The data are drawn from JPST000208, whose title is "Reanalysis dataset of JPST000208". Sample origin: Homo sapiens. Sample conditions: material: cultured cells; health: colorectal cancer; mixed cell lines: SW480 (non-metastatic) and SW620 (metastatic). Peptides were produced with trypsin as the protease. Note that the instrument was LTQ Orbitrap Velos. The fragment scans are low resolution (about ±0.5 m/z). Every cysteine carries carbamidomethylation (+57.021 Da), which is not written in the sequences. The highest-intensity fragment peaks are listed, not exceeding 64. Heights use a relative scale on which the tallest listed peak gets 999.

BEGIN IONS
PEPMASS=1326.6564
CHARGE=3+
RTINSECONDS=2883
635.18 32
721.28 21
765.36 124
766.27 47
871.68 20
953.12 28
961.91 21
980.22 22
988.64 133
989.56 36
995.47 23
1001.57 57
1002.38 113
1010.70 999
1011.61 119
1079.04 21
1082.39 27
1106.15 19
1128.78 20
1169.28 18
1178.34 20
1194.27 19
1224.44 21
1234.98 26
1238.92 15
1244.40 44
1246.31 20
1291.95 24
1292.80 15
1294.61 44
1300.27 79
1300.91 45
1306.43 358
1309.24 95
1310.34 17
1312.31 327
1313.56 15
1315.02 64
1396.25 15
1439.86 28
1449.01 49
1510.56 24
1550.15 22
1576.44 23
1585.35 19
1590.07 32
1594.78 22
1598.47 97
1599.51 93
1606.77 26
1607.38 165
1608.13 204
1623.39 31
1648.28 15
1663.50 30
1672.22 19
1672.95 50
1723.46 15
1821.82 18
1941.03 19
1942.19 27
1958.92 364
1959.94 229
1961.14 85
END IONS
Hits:
#1 TFRTERPVNSAALSPNYDHVVLGGGQEAMDVTTTSTR - 0.90
Modified residues: none | Theoretical neutral mass: 3976.9337 Da | Intensity explained: 52% | Backbone bonds with an ion: 10 of 36 | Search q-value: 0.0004 | Neutral mass: 3976.947 Da | Order not fixed by the main ion series: T1-E5, R6-S14, P15-Y17, G25-E27, A28-D30, V31-R37
Marked peaks: 765.36 is y7 | 1082.39 is y10 | 1510.56 is y15 | 1821.82 is y18 | 1958.92 is y19 | 980.22 is y19^2+ | 1224.44 is y23^2+ | 635.18 is b5 | 953.12 is b17^2+ | 1010.70 is b18^2+ | 1079.04 is b19^2+ | 1178.34 is b21^2+ | 1291.95 is b24^2+ | 1449.01 is b27^2+ | 1607.38 is b30^2+ | 1606.77 is y16-NH3 | 1001.57 is b18-H2O^2+ | 1002.38 is b18-NH3^2+ | 1598.47 is b30-H2O^2+ | 766.27 is y7 isotope | 1959.94 is y19 isotope